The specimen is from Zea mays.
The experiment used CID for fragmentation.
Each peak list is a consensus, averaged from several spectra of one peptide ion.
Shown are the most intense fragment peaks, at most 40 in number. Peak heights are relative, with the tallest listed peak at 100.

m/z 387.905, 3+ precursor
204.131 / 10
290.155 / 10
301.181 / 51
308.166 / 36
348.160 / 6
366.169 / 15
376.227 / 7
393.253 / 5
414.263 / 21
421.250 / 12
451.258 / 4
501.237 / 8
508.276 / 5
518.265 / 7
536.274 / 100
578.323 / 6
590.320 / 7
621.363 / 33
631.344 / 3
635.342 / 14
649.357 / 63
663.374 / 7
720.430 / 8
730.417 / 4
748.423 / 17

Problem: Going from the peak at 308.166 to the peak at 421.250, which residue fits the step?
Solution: The step is 113.084; leucine or isoleucine (L/I) has residue mass 113.084 and matches it.

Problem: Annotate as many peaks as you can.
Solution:
  204.131 y2
  290.155 b3-H2O
  301.181 y3
  308.166 b3
  366.169 HID internal
  393.253 a4
  414.263 y4
  421.250 b4
  508.276 a5
  518.265 b5-H2O
  536.274 b5
  621.363 a6
  631.344 b6-H2O
  649.357 b6
  720.430 a7
  730.417 b7-H2O
  748.423 b7

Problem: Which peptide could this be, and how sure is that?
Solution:
* GLHIDLVLPGK (99%)

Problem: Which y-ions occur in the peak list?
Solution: y2, y3 and y4.

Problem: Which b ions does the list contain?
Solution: b3, b4, b5, b6 and b7.